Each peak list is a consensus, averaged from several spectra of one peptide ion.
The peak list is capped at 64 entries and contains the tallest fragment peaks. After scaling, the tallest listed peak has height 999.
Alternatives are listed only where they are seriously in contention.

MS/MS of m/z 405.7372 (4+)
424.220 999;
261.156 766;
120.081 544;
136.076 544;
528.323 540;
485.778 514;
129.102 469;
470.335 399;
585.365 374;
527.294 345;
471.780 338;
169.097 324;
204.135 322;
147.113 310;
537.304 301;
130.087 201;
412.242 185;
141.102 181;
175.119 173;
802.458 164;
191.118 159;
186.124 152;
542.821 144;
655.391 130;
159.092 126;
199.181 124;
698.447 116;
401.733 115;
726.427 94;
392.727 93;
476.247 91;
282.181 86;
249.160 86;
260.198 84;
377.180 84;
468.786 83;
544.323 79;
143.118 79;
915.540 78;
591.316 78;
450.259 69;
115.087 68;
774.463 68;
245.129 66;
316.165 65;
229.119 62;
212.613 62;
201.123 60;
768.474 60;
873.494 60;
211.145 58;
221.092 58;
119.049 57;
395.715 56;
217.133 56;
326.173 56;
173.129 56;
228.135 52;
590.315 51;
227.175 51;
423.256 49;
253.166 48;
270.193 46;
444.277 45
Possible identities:
1. LRAAN(deam)KFPAIIYGGK (prob. 0.99)
PTMs: deamidation on N5
Elemental formula: C76H122N20O19
Calculated monoisotopic mass: 1618.9195 Da
Share of listed intensity explained: 63%
Organism: Escherichia coli
Order taken from the database: L1-R2, A3-N5
Explained peaks:
ion	m/z
y1+ +K	147.113
y2+ +G	204.135
y3+ +G	261.156
y4+ +Y	424.220
y4++	212.613
y5+ +I	537.304
b2+ +LR	270.193
b5+ +AAN(deam)	527.294
b6+ +K	655.391
b7+ +F	802.458
b7++	401.733
b8++ +P	450.259
b9++ +A	485.778
y1-H2O+	129.102
y1-NH3+	130.087
y2-H2O+	186.124
b2-NH3+	253.166
b7-H2O++	392.727
a7+	774.463
internal-PA-CO	141.102
internal-PA	169.097
internal-II-CO	199.181
internal-FP-CO	217.133
internal-YG	221.092
internal-II	227.175
internal-FP	245.129
internal-PAI	282.181
internal-FPA	316.165
imm. F	120.081
imm. Y	136.076

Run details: The sample derives from Escherichia coli. Fragmentation was carried out by HCD.